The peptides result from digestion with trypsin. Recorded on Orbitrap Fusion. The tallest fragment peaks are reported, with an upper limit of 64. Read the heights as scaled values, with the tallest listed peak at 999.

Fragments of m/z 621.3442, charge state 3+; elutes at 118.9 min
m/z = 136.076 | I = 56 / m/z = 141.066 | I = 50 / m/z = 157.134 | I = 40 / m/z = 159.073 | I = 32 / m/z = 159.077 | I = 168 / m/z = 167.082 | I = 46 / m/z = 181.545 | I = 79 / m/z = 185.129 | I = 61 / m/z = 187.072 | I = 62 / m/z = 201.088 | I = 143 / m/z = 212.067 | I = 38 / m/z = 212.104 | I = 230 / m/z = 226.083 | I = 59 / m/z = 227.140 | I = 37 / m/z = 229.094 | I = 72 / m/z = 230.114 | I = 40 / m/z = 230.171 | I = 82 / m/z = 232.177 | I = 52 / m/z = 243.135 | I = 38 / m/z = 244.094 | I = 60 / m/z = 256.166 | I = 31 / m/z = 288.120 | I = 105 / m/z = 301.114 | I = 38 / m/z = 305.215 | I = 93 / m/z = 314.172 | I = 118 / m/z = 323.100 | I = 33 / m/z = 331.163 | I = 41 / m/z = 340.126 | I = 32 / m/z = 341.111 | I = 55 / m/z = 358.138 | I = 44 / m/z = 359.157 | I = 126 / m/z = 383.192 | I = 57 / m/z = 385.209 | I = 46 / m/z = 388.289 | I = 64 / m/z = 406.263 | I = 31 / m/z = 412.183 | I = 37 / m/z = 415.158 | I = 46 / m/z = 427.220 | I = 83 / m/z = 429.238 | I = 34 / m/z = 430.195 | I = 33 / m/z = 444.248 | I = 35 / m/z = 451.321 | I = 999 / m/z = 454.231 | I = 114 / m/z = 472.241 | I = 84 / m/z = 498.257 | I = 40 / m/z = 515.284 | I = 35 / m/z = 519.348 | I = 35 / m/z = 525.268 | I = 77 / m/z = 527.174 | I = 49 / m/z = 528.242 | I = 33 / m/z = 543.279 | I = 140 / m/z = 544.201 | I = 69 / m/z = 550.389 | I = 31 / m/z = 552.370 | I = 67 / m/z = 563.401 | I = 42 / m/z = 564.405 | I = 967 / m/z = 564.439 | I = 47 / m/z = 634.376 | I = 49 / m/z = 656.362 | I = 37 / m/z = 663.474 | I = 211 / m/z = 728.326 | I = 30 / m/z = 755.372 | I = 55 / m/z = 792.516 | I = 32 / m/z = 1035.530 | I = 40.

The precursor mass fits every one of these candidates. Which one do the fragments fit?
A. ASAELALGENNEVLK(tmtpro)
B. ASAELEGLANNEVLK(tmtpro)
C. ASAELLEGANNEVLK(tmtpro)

ASAELALGENNEVLK(tmtpro), choice A.

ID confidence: 99%
Assignments: 451.321 y_1; 564.405 y_2; 212.104 b_3-H2O; 663.474 y_3; 159.077 b_2; 201.088 int AE; 543.279 b_6; 359.157 b_4; 314.172 int AEL; 454.231 b_5-H2O; 288.120 int SAE; 305.215 cleaved tag; 472.241 b_5; 525.268 b_6-H2O; 229.094 int NN; 187.072 int GE; 185.129 int LA; 244.094 int EN; 226.083 int EN-H2O; 141.066 b_2-H2O; 385.209 int AELA; 415.158 int GENN; 358.138 int ENN; 331.163 a_4; 230.114 b_3; 157.134 int LA-CO; 243.135 int EL; 301.114 int GEN; 656.362 b_7; 515.284 a_6; 444.248 a_5; 792.516 y_4; 340.126 int ENN-H2O